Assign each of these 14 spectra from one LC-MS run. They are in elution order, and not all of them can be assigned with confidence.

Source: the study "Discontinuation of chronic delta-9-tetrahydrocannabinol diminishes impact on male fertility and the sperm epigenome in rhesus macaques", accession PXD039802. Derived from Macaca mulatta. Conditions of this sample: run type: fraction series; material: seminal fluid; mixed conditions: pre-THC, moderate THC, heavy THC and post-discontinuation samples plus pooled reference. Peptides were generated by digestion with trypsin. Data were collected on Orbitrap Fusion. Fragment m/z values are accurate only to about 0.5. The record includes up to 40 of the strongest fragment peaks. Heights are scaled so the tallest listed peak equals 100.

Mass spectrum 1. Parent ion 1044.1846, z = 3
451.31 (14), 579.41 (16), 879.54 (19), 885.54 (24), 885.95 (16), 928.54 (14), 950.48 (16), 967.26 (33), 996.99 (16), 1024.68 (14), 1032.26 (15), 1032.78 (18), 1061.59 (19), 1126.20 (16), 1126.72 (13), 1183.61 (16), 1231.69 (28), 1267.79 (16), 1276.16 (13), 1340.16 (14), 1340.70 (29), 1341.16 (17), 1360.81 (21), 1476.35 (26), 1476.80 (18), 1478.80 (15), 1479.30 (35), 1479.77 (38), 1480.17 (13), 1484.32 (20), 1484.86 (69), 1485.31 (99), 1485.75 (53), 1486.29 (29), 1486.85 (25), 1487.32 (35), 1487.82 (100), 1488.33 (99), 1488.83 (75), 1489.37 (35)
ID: (tmtpro)-GSYQSSSTEERQPNHEENSVQK(tmtpro) as its M+1 isotope [0.90]
Modifications: a TMTpro tag on the N-terminus and a TMTpro tag on K22
Ions assigned:
451.31 14 y1
579.41 16 y2
879.54 19 y5
885.54 24 y12^2+
885.95 16 ?
928.54 14 b14^2+
950.48 16 y13^2+
967.26 33 ?
996.99 16 b15^2+
1024.68 14 ?
1032.26 15 ?
1032.78 18 ?
1061.59 19 b16^2+
1126.20 16 b17^2+
1126.72 13 ?
1183.61 16 ?
1231.69 28 b9
1267.79 16 ?
1276.16 13 b20^2+
1340.16 14 b21^2+
1340.70 29 ?
1341.16 17 y20^2+
1360.81 21 b10
1476.35 26 ?
1476.80 18 ?
1478.80 15 ?
1479.30 35 ?
1479.77 38 ?
1480.17 13 ?
1484.32 20 ?
1484.86 69 ?
1485.31 99 ?
1485.75 53 ?
1486.29 29 ?
1486.85 25 ?
1487.32 35 ?
1487.82 100 ?
1488.33 99 ?
1488.83 75 ?
1489.37 35 ?

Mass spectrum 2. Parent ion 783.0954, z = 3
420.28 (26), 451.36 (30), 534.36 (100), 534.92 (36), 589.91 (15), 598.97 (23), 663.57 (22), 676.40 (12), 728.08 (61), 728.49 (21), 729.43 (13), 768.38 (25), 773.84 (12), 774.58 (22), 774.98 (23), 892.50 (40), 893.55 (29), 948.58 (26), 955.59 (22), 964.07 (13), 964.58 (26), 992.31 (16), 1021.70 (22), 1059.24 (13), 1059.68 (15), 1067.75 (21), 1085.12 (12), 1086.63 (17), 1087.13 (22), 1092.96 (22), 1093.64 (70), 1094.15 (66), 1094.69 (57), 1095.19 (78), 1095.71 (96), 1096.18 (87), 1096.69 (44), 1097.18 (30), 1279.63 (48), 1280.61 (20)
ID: (tmtpro)-DQQTDEEEPSK(tmtpro)K(tmtpro) as its M+1 isotope [0.99]
Modifications: a TMTpro tag on the N-terminus, a TMTpro tag on K11 and a TMTpro tag on K12
Ions assigned:
420.28 26 b1
451.36 30 y1
534.36 100 y4^2+
534.92 36 ?
589.91 15 ?
598.97 23 y5^2+
663.57 22 y6^2+
676.40 12 b3
728.08 61 y7^2+
728.49 21 ?
729.43 13 ?
768.38 25 ?
773.84 12 ?
774.58 22 ?
774.98 23 ?
892.50 40 b5
893.55 29 b5 iso1
948.58 26 b11^2+
955.59 22 ?
964.07 13 y11^2+
964.58 26 ?
992.31 16 ?
1021.70 22 ?
1059.24 13 ?
1059.68 15 ?
1067.75 21 y4
1085.12 12 ?
1086.63 17 ?
1087.13 22 ?
1092.96 22 ?
1093.64 70 ?
1094.15 66 ?
1094.69 57 ?
1095.19 78 ?
1095.71 96 ?
1096.18 87 ?
1096.69 44 ?
1097.18 30 ?
1279.63 48 b8
1280.61 20 b8 iso1

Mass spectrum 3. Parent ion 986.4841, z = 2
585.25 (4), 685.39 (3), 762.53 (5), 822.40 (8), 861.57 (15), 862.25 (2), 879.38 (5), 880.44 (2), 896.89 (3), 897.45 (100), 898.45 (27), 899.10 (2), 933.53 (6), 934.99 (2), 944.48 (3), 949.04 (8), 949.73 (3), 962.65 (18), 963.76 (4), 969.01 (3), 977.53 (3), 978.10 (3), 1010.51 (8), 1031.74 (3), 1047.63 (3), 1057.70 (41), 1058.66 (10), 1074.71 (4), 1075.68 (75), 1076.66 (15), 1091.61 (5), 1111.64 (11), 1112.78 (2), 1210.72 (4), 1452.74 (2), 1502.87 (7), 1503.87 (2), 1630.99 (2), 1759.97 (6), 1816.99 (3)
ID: (tmtpro)-SQNQVTIPSQDQEHG [0.99]
Modifications: a TMTpro tag on the N-terminus
Ions assigned:
585.25 4 y5
685.39 3 ?
762.53 5 b4
822.40 8 ?
861.57 15 b5
862.25 2 ?
879.38 5 y8-H2O
880.44 2 ?
896.89 3 ?
897.45 100 y8
898.45 27 y8 iso1
899.10 2 ?
933.53 6 ?
934.99 2 ?
944.48 3 b6-H2O
949.04 8 b14^2+
949.73 3 ?
962.65 18 b6
963.76 4 b6 iso1
969.01 3 ?
977.53 3 precursor-H2O^2+
978.10 3 ?
1010.51 8 y9
1031.74 3 ?
1047.63 3 a7
1057.70 41 b7-H2O
1058.66 10 ?
1074.71 4 ?
1075.68 75 b7
1076.66 15 b7 iso1
1091.61 5 ?
1111.64 11 y10
1112.78 2 y10 iso1
1210.72 4 y11
1452.74 2 y13
1502.87 7 b11
1503.87 2 b11 iso1
1630.99 2 b12
1759.97 6 b13
1816.99 3 ?

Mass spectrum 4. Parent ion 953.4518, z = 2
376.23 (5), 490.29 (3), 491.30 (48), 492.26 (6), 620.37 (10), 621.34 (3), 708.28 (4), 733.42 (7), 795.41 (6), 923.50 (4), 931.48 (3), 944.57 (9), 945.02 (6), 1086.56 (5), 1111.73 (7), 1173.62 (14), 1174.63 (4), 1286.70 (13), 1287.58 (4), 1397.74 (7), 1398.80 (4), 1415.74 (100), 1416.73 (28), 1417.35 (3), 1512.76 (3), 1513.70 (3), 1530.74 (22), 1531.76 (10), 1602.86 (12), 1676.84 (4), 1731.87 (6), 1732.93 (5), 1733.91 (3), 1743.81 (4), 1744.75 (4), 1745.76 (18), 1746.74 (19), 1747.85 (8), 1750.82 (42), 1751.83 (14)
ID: (tmtpro)-AN(deam)EISYQSSSTEER [0.98]
Modifications: a TMTpro tag on the N-terminus and deamidation on N2 | Protein match: Semenogelin II (A0A5F8AN13) | Taxon: Macaca mulatta
Ions assigned:
376.23 5 b1
490.29 3 ?
491.30 48 b2
492.26 6 b2 iso1
620.37 10 b3
621.34 3 y5
708.28 4 ?
733.42 7 b4
795.41 6 y7
923.50 4 y8
931.48 3 ?
944.57 9 precursor-H2O^2+
945.02 6 ?
1086.56 5 y9
1111.73 7 b7
1173.62 14 y10
1174.63 4 y10 iso1
1286.70 13 y11
1287.58 4 y11 iso1
1397.74 7 y12-H2O
1398.80 4 y12-H2O iso1
1415.74 100 y12
1416.73 28 y12 iso1
1417.35 3 ?
1512.76 3 y13-H2O
1513.70 3 ?
1530.74 22 y13
1531.76 10 y13 iso1
1602.86 12 b12
1676.84 4 ?
1731.87 6 b13
1732.93 5 b13 iso1
1733.91 3 ?
1743.81 4 ?
1744.75 4 ?
1745.76 18 ?
1746.74 19 ?
1747.85 8 ?
1750.82 42 ?
1751.83 14 ?

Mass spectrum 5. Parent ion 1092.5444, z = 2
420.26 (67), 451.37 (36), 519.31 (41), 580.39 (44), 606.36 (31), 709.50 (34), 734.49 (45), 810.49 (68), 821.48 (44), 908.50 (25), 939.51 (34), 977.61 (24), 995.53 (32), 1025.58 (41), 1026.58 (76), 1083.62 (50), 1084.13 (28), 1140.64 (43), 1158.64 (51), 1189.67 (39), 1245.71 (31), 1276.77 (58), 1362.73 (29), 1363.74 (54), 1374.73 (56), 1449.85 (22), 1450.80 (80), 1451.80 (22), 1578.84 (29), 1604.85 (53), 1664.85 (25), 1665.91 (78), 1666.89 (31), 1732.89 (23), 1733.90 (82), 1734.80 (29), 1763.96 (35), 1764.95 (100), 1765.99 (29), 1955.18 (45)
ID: (tmtpro)-DVSQSSSYSQ(deam)TEEK(tmtpro) [0.99]
Modifications: a TMTpro tag on the N-terminus, deamidation on Q10 and a TMTpro tag on K14 | Protein match: Semenogelin II (A0A5F8AN13) | Taxon: Macaca mulatta
Ions assigned:
420.26 67 b1
451.37 36 y1
519.31 41 b2
580.39 44 y2
606.36 31 b3
709.50 34 y3
734.49 45 b4
810.49 68 y4
821.48 44 b5
908.50 25 b6
939.51 34 y5
977.61 24 b7-H2O
995.53 32 b7
1025.58 41 ?
1026.58 76 y6
1083.62 50 precursor-H2O^2+
1084.13 28 ?
1140.64 43 b8-H2O
1158.64 51 b8
1189.67 39 y7
1245.71 31 b9
1276.77 58 y8
1362.73 29 ?
1363.74 54 y9
1374.73 56 b10
1449.85 22 ?
1450.80 80 y10
1451.80 22 y10 iso1
1578.84 29 y11
1604.85 53 b12
1664.85 25 ?
1665.91 78 y12
1666.89 31 y12 iso1
1732.89 23 ?
1733.90 82 b13
1734.80 29 b13 iso1
1763.96 35 ?
1764.95 100 y13
1765.99 29 y13 iso1
1955.18 45 ?

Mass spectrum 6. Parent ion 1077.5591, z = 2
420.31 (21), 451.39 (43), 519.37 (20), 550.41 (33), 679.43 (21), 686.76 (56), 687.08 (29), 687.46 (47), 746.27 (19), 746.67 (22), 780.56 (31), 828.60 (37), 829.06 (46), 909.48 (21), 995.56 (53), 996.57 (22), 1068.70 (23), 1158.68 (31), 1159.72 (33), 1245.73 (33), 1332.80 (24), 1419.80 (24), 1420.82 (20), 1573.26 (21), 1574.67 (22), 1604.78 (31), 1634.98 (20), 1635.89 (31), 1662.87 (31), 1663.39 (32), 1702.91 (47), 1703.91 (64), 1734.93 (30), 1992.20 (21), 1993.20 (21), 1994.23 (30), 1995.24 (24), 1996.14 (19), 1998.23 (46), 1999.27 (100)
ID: (tmtpro)-DVSQ(deam)SSSYSQTEVK(tmtpro) [0.90]
Modifications: a TMTpro tag on the N-terminus, deamidation on Q4 and a TMTpro tag on K14
Ions assigned:
420.31 21 b1
451.39 43 y1
519.37 20 b2
550.41 33 y2
679.43 21 y3
686.76 56 ?
687.08 29 ?
687.46 47 ?
746.27 19 ?
746.67 22 ?
780.56 31 y4
828.60 37 ?
829.06 46 ?
909.48 21 b6
995.56 53 y6
996.57 22 b7
1068.70 23 precursor-H2O^2+
1158.68 31 y7
1159.72 33 b8
1245.73 33 y8
1332.80 24 y9
1419.80 24 y10
1420.82 20 y10 iso1
1573.26 21 ?
1574.67 22 ?
1604.78 31 b12
1634.98 20 ?
1635.89 31 y12
1662.87 31 ?
1663.39 32 ?
1702.91 47 ?
1703.91 64 b13
1734.93 30 y13
1992.20 21 ?
1993.20 21 ?
1994.23 30 ?
1995.24 24 ?
1996.14 19 ?
1998.23 46 ?
1999.27 100 ?

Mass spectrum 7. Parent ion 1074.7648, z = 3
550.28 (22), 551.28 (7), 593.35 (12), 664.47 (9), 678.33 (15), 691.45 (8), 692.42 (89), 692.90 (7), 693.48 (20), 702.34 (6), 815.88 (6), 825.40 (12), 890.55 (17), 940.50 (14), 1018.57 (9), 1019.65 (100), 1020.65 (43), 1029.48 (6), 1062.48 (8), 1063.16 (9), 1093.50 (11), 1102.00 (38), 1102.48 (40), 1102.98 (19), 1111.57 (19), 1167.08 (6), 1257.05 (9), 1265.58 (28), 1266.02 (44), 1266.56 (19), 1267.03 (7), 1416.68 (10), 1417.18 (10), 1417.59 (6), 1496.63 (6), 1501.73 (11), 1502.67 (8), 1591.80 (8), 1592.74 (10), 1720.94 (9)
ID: (tmtpro)-QC(cam)VPTEPC(cam)EDAEDDC(cam)GNDFQC(cam)GTGR as its M+1 isotope [0.98]
Modifications: a TMTpro tag on the N-terminus, carbamidomethylation on C2, carbamidomethylation on C8, carbamidomethylation on C15 and carbamidomethylation on C21 | Protein match: Complement component C9 (C9, F7GRY2) | Taxon: Macaca mulatta
Ions assigned:
550.28 22 y5
551.28 7 y5 iso1
593.35 12 b2
664.47 9 a3
678.33 15 y6
691.45 8 ?
692.42 89 b3
692.90 7 ?
693.48 20 ?
702.34 6 ?
815.88 6 y14^2+
825.40 12 y7
890.55 17 b5
940.50 14 y8
1018.57 9 ?
1019.65 100 b6
1020.65 43 b6 iso1
1029.48 6 ?
1062.48 8 ?
1063.16 9 ?
1093.50 11 ?
1102.00 38 y19^2+
1102.48 40 ?
1102.98 19 ?
1111.57 19 y10
1167.08 6 ?
1257.05 9 ?
1265.58 28 y22^2+
1266.02 44 ?
1266.56 19 ?
1267.03 7 ?
1416.68 10 b21^2+
1417.18 10 ?
1417.59 6 ?
1496.63 6 ?
1501.73 11 y13
1502.67 8 y13 iso1
1591.80 8 b11
1592.74 10 ?
1720.94 9 b12

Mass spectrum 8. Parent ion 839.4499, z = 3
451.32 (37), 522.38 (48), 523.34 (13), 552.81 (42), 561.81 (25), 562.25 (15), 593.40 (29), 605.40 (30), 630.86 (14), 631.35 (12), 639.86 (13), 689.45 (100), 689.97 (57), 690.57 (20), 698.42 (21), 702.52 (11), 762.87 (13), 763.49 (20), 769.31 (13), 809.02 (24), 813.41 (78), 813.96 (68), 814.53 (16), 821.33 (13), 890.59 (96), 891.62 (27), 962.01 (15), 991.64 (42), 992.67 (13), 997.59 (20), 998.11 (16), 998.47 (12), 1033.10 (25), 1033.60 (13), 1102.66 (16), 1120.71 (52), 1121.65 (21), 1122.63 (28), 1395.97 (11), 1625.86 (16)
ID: (tmtpro)-ASATAESTVSSVETPEAAAK(tmtpro) as its M+1 isotope [0.90]
Modifications: a TMTpro tag on the N-terminus and a TMTpro tag on K20
Ions assigned:
451.32 37 y1
522.38 48 y2
523.34 13 y2 iso1
552.81 42 ?
561.81 25 b9^2+
562.25 15 ?
593.40 29 y3
605.40 30 b10^2+
630.86 14 ?
631.35 12 ?
639.86 13 b11-H2O^2+
689.45 100 b12-H2O^2+
689.97 57 ?
690.57 20 ?
698.42 21 b12^2+
702.52 11 ?
762.87 13 b13^2+
763.49 20 ?
769.31 13 ?
809.02 24 ?
813.41 78 b14^2+
813.96 68 ?
814.53 16 ?
821.33 13 ?
890.59 96 y6
891.62 27 y6 iso1
962.01 15 b17^2+
991.64 42 y7
992.67 13 y7 iso1
997.59 20 b18^2+
998.11 16 ?
998.47 12 ?
1033.10 25 b19^2+
1033.60 13 ?
1102.66 16 y8-H2O
1120.71 52 y8
1121.65 21 y8 iso1
1122.63 28 b9
1395.97 11 ?
1625.86 16 b14

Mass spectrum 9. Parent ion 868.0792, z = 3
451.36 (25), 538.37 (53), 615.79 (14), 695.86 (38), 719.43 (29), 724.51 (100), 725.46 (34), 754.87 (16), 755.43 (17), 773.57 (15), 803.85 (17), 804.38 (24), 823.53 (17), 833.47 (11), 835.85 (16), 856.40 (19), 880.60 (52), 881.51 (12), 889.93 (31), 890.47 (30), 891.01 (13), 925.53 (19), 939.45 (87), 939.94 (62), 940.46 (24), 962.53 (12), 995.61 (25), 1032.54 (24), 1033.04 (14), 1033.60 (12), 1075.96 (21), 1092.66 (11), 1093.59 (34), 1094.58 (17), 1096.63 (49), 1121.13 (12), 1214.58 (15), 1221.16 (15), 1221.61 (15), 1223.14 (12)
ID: (tmtpro)-IEGDNEMHC(cam)SEDGVWSK(tmtpro) as its M+1 isotope [0.99]
Modifications: a TMTpro tag on the N-terminus, carbamidomethylation on C9 and a TMTpro tag on K17
Ions assigned:
451.36 25 y1
538.37 53 y2
615.79 14 b8^2+
695.86 38 b9^2+
719.43 29 b4
724.51 100 y3
725.46 34 y3 iso1
754.87 16 y10^2+
755.43 17 ?
773.57 15 ?
803.85 17 b11^2+
804.38 24 ?
823.53 17 y4
833.47 11 b5
835.85 16 ?
856.40 19 ?
880.60 52 y5
881.51 12 y5 iso1
889.93 31 b13^2+
890.47 30 ?
891.01 13 ?
925.53 19 ?
939.45 87 b14^2+
939.94 62 ?
940.46 24 ?
962.53 12 b6
995.61 25 y6
1032.54 24 b15^2+
1033.04 14 ?
1033.60 12 ?
1075.96 21 b16^2+
1092.66 11 y16^2+
1093.59 34 b7
1094.58 17 b7 iso1
1096.63 49 ?
1121.13 12 ?
1214.58 15 ?
1221.16 15 ?
1221.61 15 ?
1223.14 12 ?

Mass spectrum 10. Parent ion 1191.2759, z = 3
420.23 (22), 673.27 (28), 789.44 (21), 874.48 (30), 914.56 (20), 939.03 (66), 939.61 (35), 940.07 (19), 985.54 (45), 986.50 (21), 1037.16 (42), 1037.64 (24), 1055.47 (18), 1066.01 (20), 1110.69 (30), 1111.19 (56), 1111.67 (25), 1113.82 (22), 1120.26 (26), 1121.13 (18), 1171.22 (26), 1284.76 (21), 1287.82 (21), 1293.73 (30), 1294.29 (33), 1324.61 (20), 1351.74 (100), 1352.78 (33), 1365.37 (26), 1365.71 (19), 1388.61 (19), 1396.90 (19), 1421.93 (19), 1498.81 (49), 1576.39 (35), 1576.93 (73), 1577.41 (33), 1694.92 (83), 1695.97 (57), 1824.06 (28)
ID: (tmtpro)-DPVQVAAPSDHGVGIEPVFPENTENSEK(tmtpro) as its M+1 isotope [0.85]
Modifications: a TMTpro tag on the N-terminus and a TMTpro tag on K28
Ions assigned:
420.23 22 b1
673.27 28 ?
789.44 21 b13^2+
874.48 30 b15^2+
914.56 20 b6
939.03 66 b16^2+
939.61 35 ?
940.07 19 ?
985.54 45 b7
986.50 21 b7 iso1
1037.16 42 b18^2+
1037.64 24 ?
1055.47 18 ?
1066.01 20 ?
1110.69 30 b19^2+
1111.19 56 ?
1111.67 25 ?
1113.82 22 ?
1120.26 26 ?
1121.13 18 ?
1171.22 26 ?
1284.76 21 b10
1287.82 21 ?
1293.73 30 y21^2+
1294.29 33 ?
1324.61 20 ?
1351.74 100 y9
1352.78 33 y9 iso1
1365.37 26 ?
1365.71 19 ?
1388.61 19 ?
1396.90 19 ?
1421.93 19 b11
1498.81 49 y10
1576.39 35 y27^2+
1576.93 73 ?
1577.41 33 ?
1694.92 83 y12
1695.97 57 y12 iso1
1824.06 28 y13

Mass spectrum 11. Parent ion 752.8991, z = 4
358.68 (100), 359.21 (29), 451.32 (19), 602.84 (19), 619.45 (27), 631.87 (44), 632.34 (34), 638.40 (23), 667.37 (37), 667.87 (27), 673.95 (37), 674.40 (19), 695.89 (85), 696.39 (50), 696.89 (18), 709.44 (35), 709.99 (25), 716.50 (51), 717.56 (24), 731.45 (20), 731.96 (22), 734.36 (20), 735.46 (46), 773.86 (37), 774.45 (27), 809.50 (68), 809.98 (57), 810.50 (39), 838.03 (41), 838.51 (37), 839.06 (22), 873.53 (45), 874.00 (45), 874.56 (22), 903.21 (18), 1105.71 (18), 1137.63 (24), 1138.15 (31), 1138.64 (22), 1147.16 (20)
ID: (tmtpro)-EVTEAATVVAAAEAGAGEDASSPPAK(tmtpro) as its M+1 isotope [0.90]
Modifications: a TMTpro tag on the N-terminus and a TMTpro tag on K26 | Protein match: Synaptic vesicle membrane protein VAT-1 homolog (VAT1, Q3I1S1) | Taxon: Macaca mulatta
Ions assigned:
358.68 100 ?
359.21 29 ?
451.32 19 y1
602.84 19 ?
619.45 27 y3
631.87 44 y10^2+
632.34 34 ?
638.40 23 b10^2+
667.37 37 y11^2+
667.87 27 ?
673.95 37 ?
674.40 19 ?
695.89 85 y12^2+
696.39 50 ?
696.89 18 ?
709.44 35 ?
709.99 25 ?
716.50 51 y4
717.56 24 y4 iso1
731.45 20 y13^2+
731.96 22 ?
734.36 20 ?
735.46 46 ?
773.86 37 b13^2+
774.45 27 ?
809.50 68 b14^2+
809.98 57 ?
810.50 39 ?
838.03 41 b15^2+
838.51 37 ?
839.06 22 ?
873.53 45 b16^2+
874.00 45 ?
874.56 22 ?
903.21 18 ?
1105.71 18 b8
1137.63 24 b22-H2O^2+
1138.15 31 ?
1138.64 22 ?
1147.16 20 ?

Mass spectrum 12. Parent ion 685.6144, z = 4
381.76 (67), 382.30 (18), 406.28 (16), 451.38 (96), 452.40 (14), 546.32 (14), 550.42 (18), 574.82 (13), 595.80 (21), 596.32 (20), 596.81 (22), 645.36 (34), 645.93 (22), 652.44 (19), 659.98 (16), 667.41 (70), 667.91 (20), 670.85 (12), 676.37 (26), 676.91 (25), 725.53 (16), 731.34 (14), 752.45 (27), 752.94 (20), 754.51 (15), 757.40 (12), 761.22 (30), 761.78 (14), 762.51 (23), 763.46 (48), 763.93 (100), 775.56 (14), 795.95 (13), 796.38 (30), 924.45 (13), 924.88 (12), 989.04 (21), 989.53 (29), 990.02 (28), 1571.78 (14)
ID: (tmtpro)-TPEVTC(cam)VVVDVSQEEPDVK(tmtpro) as its M+1 isotope [0.90]
Modifications: a TMTpro tag on the N-terminus, carbamidomethylation on C6 and a TMTpro tag on K19
Ions assigned:
381.76 67 y4^2+
382.30 18 ?
406.28 16 b1
451.38 96 y1
452.40 14 y1 iso1
546.32 14 b7^2+
550.42 18 y2
574.82 13 y7^2+
595.80 21 ?
596.32 20 ?
596.81 22 ?
645.36 34 b9^2+
645.93 22 ?
652.44 19 ?
659.98 16 ?
667.41 70 y9^2+
667.91 20 ?
670.85 12 ?
676.37 26 ?
676.91 25 ?
725.53 16 y10^2+
731.34 14 b4
752.45 27 b11^2+
752.94 20 ?
754.51 15 ?
757.40 12 ?
761.22 30 ?
761.78 14 ?
762.51 23 y4
763.46 48 ?
763.93 100 ?
775.56 14 ?
795.95 13 ?
796.38 30 b12^2+
924.45 13 b14^2+
924.88 12 ?
989.04 21 b15^2+
989.53 29 ?
990.02 28 ?
1571.78 14 ?

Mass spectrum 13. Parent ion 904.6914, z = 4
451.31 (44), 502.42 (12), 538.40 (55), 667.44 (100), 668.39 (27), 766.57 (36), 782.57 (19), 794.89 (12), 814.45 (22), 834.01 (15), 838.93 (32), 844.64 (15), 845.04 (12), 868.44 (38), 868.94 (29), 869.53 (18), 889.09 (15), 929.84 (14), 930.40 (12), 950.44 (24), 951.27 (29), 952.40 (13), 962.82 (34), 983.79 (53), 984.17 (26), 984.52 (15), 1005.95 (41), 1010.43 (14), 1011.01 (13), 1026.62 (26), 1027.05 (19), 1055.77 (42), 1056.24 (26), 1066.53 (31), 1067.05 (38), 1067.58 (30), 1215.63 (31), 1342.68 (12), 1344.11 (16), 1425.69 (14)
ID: (tmtpro)-SHC(cam)LAEVENDEM(ox)PADLPSLAADYVESK(tmtpro) as its M+1 isotope [0.30]; else (tmtpro)-SHC(cam)LAEVEN(deam)DEM(ox)PADLPSLAADYVESK(tmtpro) [0.25]
A deamidated peptide is hard to tell from a heavier isotope of the unmodified one.
Ions assigned, taking the likeliest candidate:
451.31 44 y1
502.42 12 ?
538.40 55 y2
667.44 100 y3
668.39 27 y3 iso1
766.57 36 y4
782.57 19 ?
794.89 12 b11^2+
814.45 22 ?
834.01 15 ?
838.93 32 ?
844.64 15 ?
845.04 12 ?
868.44 38 b12^2+
868.94 29 ?
869.53 18 ?
889.09 15 ?
929.84 14 ?
930.40 12 ?
950.44 24 ?
951.27 29 ?
952.40 13 ?
962.82 34 ?
983.79 53 ?
984.17 26 ?
984.52 15 b6-H2O
1005.95 41 ?
1010.43 14 b15^2+
1011.01 13 ?
1026.62 26 y6-H2O
1027.05 19 ?
1055.77 42 ?
1056.24 26 ?
1066.53 31 b16^2+
1067.05 38 ?
1067.58 30 ?
1215.63 31 ?
1342.68 12 ?
1344.11 16 b22^2+
1425.69 14 ?

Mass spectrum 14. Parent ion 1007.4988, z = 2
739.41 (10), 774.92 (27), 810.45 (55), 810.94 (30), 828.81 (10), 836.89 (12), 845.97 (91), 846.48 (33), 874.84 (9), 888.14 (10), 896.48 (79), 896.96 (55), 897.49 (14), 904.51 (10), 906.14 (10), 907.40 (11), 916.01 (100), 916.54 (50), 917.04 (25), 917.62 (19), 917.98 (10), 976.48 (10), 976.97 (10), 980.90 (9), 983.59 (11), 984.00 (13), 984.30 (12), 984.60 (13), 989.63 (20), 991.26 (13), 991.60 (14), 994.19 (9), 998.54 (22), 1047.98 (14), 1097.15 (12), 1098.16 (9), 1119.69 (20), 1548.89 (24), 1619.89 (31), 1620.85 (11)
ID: (tmtpro)-ATLDVDEAGTEAAAATGF [0.60]
Ions assigned:
739.41 10 ?
774.92 27 ?
810.45 55 ?
810.94 30 ?
828.81 10 ?
836.89 12 ?
845.97 91 ?
846.48 33 ?
874.84 9 ?
888.14 10 ?
896.48 79 ?
896.96 55 ?
897.49 14 ?
904.51 10 ?
906.14 10 ?
907.40 11 ?
916.01 100 ?
916.54 50 ?
917.04 25 ?
917.62 19 ?
917.98 10 ?
976.48 10 ?
976.97 10 ?
980.90 9 ?
983.59 11 ?
984.00 13 ?
984.30 12 ?
984.60 13 ?
989.63 20 ?
991.26 13 ?
991.60 14 ?
994.19 9 ?
998.54 22 precursor-H2O^2+
1047.98 14 ?
1097.15 12 ?
1098.16 9 ?
1119.69 20 b8
1548.89 24 b13
1619.89 31 b14
1620.85 11 b14 iso1